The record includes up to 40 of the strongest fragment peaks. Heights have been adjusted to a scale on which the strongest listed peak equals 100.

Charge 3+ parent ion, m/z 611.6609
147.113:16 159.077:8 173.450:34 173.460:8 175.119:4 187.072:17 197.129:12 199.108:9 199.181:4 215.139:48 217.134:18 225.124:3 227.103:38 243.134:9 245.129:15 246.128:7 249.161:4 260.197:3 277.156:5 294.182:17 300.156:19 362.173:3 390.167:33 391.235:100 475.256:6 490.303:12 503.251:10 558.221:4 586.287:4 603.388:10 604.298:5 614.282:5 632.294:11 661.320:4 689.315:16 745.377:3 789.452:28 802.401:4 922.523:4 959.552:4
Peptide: EIPEYLEGIGELVPFK - 99%
Monoisotopic mass: 1831.9608 Da
Explained intensity: 83%
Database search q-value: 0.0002
From protein: Citrate lyase alpha chain (citF, D5RB15)
Species: Fusobacterium nucleatum
Measured neutral mass: 1831.961 Da
Assignments: 391.235 [y3+] | 215.139 [a2+] | 227.103 [int. PE] | 390.167 [int. PEY] | 789.452 [y7+] | 300.156 [int. LEG] | 217.134 [int. PF-CO] | 294.182 [y2+] | 187.072 [int. EG] | 147.113 [y1+] | 689.315 [int. PEYLEG] | 245.129 [int. PF] | 490.303 [y4+] | 197.129 [int. VP] | 632.294 [b5+] | 503.251 [int. IPEY] | 603.388 [y5+] | 243.134 [b2+] | 199.108 [int. PE-CO] | 159.077 [int. EG-CO] | 277.156 [y2-NH3+] | 614.282 [b5-H2O+] | 604.298 [a5+] | 959.552 [y9+] | 225.124 [b2-H2O+] | 745.377 [b6+]

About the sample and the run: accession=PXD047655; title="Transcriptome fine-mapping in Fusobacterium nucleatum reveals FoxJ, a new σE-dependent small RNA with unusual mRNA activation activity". Sampled organism(s): Fusobacterium nucleatum subsp. nucleatum ATCC 23726. Sample details: strain: ATCC 23726; material: cells; genome: NZ_CP028109.1. The sample was digested using trypsin. Mass spectrometer Orbitrap Fusion, fragmentation HCD.